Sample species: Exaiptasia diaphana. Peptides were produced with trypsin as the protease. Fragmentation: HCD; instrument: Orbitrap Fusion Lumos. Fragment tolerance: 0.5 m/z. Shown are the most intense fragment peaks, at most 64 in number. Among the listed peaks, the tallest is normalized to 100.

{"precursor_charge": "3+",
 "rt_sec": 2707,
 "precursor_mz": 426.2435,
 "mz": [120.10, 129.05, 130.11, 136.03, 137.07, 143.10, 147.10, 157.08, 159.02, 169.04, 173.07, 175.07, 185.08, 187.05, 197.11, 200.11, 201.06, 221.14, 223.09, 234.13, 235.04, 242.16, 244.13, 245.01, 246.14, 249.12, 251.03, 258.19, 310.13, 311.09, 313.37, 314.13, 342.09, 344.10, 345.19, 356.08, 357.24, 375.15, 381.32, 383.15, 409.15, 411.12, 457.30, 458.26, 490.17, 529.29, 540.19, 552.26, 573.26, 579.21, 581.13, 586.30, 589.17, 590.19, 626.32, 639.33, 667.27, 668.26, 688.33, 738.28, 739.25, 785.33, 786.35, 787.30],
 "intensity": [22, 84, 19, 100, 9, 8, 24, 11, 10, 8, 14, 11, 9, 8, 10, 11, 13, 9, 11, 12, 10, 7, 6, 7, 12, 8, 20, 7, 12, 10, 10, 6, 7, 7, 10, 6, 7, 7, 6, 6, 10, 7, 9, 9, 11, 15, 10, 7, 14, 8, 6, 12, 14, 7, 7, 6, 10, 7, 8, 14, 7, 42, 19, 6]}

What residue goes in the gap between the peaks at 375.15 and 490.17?
gap=115.02; residue=aspartate (D); residue mass=115.03

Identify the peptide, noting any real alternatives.
YSLKPVVDEVK
P(correct): 99%

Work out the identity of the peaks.
y1-H2O 129.05
imm(Y) 136.03
y1 147.10
a2 223.09
y2 246.14
b2 251.03
y6++ or b6++ 345.19
y3 375.15
y8++ 457.30
y4 490.17
y5 or b5 589.17
y7 785.33
y7 13C 786.35

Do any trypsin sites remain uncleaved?
No site was missed.